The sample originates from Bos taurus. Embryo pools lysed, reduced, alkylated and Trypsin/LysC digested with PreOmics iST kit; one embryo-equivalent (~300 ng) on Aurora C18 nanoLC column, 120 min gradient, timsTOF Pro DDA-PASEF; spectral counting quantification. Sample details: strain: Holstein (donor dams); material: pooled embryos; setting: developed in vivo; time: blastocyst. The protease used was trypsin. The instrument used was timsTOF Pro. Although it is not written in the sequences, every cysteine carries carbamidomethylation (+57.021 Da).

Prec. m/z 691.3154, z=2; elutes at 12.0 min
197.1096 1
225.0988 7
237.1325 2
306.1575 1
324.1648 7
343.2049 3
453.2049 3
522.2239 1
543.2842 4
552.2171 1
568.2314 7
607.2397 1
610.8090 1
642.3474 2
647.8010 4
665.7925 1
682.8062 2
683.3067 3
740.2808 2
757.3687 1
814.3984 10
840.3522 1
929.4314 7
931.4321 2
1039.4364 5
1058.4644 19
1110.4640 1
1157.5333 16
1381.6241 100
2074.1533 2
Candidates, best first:
1. SHVEDGDVAEAPR (99%)
Modifications: none
Elemental formula: C56H88N18O23
Theoretical neutral mass: 1380.6270 Da
Explained intensity: 95%
Cleavages seen: 10 of 12
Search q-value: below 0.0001
Protein's organism: Bos taurus
Order not fixed by the main ion series: A9-E10, P12-R13
Peak labels: y3 = 343.20, y5 = 543.28, y6 = 642.35, y7 = 757.37, y8 = 814.40, y9 = 929.43, y10 = 1058.46, y11 = 1157.53, y12(2+) = 647.80, b2 = 225.10, b3 = 324.16, b4 = 453.20, b5 = 568.23, b7 = 740.28, b10 = 1039.44, b11 = 1110.46, b3-18 = 306.16, b6-18 = 607.24, precursor-17(2+) = 682.81, precursor = 1381.62, internal-HV = 237.13, precursor-17(2+) 13C = 683.31